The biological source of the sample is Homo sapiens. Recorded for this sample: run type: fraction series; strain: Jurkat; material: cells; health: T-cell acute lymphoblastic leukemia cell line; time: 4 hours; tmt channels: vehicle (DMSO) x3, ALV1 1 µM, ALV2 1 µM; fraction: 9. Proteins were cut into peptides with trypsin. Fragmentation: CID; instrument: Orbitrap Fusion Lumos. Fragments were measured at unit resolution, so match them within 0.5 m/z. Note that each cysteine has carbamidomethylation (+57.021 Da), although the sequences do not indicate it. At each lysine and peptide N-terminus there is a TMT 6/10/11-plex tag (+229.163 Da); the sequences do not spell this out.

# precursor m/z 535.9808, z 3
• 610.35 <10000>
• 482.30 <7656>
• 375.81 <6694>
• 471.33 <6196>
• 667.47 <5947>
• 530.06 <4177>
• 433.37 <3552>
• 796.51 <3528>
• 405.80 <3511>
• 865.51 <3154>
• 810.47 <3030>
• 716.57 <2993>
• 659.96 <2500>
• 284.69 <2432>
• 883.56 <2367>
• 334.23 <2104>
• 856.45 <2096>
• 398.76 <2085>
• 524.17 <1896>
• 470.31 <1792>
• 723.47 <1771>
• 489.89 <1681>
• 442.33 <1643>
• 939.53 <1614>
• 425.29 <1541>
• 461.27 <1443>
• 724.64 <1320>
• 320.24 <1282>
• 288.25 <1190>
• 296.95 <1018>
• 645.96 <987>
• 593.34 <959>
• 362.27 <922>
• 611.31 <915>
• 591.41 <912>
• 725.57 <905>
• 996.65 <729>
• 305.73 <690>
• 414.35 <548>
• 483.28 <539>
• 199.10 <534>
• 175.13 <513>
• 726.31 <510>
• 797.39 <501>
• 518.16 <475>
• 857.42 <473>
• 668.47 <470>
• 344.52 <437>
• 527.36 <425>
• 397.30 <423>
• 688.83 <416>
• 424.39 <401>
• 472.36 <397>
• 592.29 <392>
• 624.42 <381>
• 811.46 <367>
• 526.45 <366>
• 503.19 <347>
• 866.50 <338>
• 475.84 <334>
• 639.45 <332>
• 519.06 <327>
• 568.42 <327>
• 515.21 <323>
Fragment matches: y1 at 175.13 | y2 at 288.25 | y3 at 425.29 | y4 at 482.30 | y5 at 610.35 | y5 2+ at 305.73 | y6 at 723.47 | y6 2+ at 362.27 | y7 at 810.47 | y7 2+ at 405.80 | y8 at 939.53 | y8 2+ at 470.31 | b2 at 414.35 | b3 at 471.33 | b4 2+ at 284.69 | b5 at 667.47 | b5 2+ at 334.23 | b6 at 796.51 | b6 2+ at 398.76 | b7 at 883.56 | b7 2+ at 442.33 | b8 at 996.65 | b10 2+ at 591.41 | b11 2+ at 659.96 | b12 2+ at 716.57 | y5-NH3 at 593.34 | y8-H2O 2+ at 461.27 | b7-H2O at 865.51 | b7-H2O 2+ at 433.37 | b8-H2O 2+ at 489.89 | a5 at 639.45 | p-H2O 3+ at 530.06 | b3 13C at 472.36 | y4 13C at 483.28 | y5 13C at 611.31 | b5 13C at 668.47 | b6 13C at 797.39 | y7 13C at 811.46 | b7-H2O 13C at 866.50
Proposed peptide: ALGPVESLQGHLR (0.99)
Modified residues: only the fixed ones
Molecular formula: C68[13C]4H121N20[15N]O20
Precursor error: +0.3 ppm
Backbone bonds with an ion: 11 of 12
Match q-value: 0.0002
Protein match: Lethal(2) giant larvae protein homolog 1 (LLGL1, Q15334)
Location: 194-206
Precursor neutral mass: 1604.921 Da
Stretches of unproven order: A1-L2